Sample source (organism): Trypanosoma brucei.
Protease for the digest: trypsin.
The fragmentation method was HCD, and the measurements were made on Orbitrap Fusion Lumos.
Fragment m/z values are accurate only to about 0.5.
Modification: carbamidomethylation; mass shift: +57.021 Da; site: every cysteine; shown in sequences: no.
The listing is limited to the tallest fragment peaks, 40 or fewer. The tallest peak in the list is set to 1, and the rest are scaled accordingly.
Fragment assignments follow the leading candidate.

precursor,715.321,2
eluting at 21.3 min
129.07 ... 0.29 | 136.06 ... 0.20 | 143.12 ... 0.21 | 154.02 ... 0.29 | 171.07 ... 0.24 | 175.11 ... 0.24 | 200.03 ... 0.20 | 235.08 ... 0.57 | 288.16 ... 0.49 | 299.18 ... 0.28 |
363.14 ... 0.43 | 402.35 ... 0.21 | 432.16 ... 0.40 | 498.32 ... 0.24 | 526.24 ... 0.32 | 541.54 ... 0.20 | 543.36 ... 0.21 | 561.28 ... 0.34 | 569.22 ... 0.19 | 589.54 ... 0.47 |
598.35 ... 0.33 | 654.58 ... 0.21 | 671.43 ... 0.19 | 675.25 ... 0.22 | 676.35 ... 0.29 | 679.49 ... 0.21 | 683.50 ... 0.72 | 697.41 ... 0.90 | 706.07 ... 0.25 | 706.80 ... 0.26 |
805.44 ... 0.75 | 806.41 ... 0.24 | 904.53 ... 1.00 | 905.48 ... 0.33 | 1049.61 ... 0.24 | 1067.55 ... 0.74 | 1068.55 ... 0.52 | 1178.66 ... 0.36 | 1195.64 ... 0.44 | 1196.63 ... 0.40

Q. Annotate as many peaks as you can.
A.
432.16: y3 +ERK
561.28: y4 +E
676.35: y5 +D
805.44: y6 +E
904.53: y7 +V
1067.55: y8 +Y
1195.64: y9 +Q
598.35: y9 2+
235.08: b2 +SM[Oxidation]
363.14: b3 +Q
526.24: b4 +Y
129.07: y1-H2O
543.36: y4-H2O
1049.61: y8-H2O
498.32: a4
136.06: imm. Y
806.41: y6 isotope
905.48: y7 isotope
1068.55: y8 isotope
1196.63: y9 isotope

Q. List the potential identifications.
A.
* SM[Oxidation]QYVEDEERK	99%

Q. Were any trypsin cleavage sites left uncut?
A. 1, namely after R10.

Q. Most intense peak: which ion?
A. That peak, m/z 904.53, is y7: the last 7 residues (VEDEERK), charge 1+.

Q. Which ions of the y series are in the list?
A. y3, y4, y5, y6, y7, y8 and y9.

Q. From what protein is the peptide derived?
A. Paraflagellar rod component, putative (Tb11.01.5100, Q382I7), residues 548 to 558.